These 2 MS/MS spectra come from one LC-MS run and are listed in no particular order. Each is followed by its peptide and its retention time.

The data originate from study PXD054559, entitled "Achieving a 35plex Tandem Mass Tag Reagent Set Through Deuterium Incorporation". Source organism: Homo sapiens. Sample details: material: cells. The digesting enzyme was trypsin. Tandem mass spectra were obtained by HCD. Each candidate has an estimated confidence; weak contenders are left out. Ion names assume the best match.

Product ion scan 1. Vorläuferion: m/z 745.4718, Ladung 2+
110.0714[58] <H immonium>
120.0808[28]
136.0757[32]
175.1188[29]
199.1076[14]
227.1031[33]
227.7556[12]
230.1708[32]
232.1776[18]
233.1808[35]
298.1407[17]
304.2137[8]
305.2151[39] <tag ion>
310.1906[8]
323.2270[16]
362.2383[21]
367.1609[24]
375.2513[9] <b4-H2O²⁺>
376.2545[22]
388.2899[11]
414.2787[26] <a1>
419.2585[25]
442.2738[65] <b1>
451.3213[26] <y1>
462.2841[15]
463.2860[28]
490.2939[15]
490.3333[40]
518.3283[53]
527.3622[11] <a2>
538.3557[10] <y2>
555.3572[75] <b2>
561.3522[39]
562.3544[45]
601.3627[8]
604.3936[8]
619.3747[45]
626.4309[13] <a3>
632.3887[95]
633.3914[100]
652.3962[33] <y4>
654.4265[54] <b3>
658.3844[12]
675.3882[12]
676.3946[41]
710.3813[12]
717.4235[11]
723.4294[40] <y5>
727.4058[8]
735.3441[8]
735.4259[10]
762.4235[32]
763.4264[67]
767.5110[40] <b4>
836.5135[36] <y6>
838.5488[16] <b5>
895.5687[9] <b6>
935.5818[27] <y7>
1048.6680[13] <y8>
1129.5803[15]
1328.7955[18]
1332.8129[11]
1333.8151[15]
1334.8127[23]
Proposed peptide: (tmtpro)-HLVLAGGSK(tmtpro)
Estimated confidence: 0.99
Close rivals: none in contention
Retention time: 29.5 min

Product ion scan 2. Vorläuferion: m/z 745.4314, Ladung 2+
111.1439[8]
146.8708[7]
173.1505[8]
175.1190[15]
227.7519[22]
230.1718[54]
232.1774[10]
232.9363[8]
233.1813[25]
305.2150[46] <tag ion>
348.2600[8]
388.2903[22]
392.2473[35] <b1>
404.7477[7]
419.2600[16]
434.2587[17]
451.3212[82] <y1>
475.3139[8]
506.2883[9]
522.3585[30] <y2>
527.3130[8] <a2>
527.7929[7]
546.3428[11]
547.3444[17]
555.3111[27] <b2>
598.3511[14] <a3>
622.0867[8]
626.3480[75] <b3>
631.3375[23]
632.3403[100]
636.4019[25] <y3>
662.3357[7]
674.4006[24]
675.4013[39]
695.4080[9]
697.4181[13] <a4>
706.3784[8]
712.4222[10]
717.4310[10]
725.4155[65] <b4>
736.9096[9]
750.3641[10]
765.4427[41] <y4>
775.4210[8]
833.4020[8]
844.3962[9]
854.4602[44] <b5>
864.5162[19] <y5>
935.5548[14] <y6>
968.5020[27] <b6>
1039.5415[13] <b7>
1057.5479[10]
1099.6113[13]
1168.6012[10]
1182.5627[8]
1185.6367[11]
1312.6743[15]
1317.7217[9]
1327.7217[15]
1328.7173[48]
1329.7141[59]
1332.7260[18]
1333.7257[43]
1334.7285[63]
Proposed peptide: (tmtpro)-SYAVENAK(tmtpro)
Estimated confidence: 0.99
Close rivals: none in contention
Retention time: 22.6 min